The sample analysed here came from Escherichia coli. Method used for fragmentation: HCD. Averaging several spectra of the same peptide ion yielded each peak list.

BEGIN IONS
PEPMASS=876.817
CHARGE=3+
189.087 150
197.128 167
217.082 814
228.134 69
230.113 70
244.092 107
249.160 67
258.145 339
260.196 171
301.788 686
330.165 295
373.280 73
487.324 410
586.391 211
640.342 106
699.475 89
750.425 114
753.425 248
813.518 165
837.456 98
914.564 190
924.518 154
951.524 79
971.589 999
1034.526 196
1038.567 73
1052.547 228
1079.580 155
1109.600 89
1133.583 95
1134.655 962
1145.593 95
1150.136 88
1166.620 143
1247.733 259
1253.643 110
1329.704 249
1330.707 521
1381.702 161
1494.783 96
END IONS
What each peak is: 260.196 y2; 373.280 y3; 487.324 y4; 586.391 y5; 699.475 y6; 813.518 y7; 914.564 y8; 971.589 y9; 1134.655 y10; 1247.733 y11; 1150.136 y21^2; 217.082 b2; 330.165 b3; 640.342 b6; 753.425 b7; 951.524 b9; 1079.580 b10; 1166.620 b11; 1253.643 b12; 1381.702 b13; 1494.783 b14; 189.087 a2; 228.134 int NL; 230.113 int TQ
Peptide: TDLPGRLPTQSSQLYGTNLVNLLK
ID confidence: confident
Also possible: none
Modifications: none | Molecular formula: C116H194N32O37 | Theoretical neutral mass: 2627.4283 Da | Source protein: NAD(P) transhydrogenase subunit alpha (pntA, P07001) | Protein's organism: Escherichia coli | Stretches of unproven order: T1-D2, P4-R6, P8-T9, L23-K24